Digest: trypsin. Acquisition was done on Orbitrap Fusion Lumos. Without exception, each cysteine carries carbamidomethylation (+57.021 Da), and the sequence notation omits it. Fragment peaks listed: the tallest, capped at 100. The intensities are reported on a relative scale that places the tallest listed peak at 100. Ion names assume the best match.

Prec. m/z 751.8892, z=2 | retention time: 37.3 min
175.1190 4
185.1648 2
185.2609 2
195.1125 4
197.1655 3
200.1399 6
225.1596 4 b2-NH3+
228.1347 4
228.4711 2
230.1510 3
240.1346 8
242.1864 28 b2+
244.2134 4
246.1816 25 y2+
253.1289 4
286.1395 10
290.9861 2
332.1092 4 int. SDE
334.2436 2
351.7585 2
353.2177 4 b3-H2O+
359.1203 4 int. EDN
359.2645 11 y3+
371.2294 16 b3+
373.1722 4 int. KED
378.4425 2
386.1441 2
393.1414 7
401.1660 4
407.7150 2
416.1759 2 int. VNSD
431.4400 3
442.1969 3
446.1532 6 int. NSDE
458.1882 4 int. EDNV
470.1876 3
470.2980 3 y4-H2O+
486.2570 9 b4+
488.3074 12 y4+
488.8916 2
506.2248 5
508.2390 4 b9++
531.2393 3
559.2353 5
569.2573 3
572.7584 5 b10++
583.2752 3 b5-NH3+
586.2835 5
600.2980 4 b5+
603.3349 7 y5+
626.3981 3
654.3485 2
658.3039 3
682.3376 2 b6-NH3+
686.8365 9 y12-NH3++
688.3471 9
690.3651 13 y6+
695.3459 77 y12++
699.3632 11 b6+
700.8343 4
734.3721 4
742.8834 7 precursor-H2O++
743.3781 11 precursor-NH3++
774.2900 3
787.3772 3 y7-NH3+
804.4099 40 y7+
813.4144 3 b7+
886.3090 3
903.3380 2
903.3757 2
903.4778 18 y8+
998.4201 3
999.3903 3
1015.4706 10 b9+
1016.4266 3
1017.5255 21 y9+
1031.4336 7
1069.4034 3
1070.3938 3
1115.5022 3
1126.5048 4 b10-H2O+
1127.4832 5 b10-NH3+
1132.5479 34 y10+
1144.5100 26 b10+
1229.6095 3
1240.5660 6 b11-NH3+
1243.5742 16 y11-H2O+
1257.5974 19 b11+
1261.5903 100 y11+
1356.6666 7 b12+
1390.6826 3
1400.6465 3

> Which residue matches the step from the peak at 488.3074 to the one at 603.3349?
Here the gap is 115.0275, a match for aspartate (D) with its residue mass of 115.0269.

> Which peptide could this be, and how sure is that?
IKEDNVNSDELVK
Est. probability: 99%

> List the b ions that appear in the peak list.
b2, b3, b4, b5, b6, b7, b9, b10, b11 and b12.